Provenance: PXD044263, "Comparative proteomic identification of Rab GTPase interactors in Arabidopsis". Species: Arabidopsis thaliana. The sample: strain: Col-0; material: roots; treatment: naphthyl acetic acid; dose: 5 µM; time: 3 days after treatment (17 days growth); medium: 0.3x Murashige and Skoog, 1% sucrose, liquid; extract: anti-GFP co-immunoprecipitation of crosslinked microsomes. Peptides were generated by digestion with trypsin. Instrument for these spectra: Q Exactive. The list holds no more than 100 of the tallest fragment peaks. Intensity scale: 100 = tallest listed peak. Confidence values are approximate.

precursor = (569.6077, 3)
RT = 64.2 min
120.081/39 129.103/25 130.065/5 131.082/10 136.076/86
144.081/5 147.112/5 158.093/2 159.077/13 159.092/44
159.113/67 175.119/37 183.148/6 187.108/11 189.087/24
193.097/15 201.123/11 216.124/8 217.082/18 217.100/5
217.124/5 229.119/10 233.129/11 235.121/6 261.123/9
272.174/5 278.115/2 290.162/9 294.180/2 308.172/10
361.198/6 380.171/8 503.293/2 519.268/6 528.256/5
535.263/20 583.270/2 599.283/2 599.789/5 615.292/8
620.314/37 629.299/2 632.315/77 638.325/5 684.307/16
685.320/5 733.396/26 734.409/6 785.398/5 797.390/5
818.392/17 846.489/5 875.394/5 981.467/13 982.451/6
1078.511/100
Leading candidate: TGYGIHPYWPSSWR
P(correct): 99%
Alternatives: none found
PTMs: none
Formula: C82H107N21O20
Theoretical neutral mass: 1705.8001 Da
Cleavages seen: 8 of 13
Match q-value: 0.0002
Neutral mass: 1705.801 Da
Identified fragments:
175.119 y1
361.198 y2
535.263 y4
632.315 y5
818.392 y6
981.467 y7
1078.511 y8
159.077 b2
629.299 b6
158.093 y1-NH3
615.292 y5-NH3
599.283 y9-H2O++
131.082 a2
233.129 internal PY-CO
235.121 internal HP
261.123 internal PY
278.115 internal GYG
308.172 internal GIH
136.076 imm(Y)
159.092 imm(W)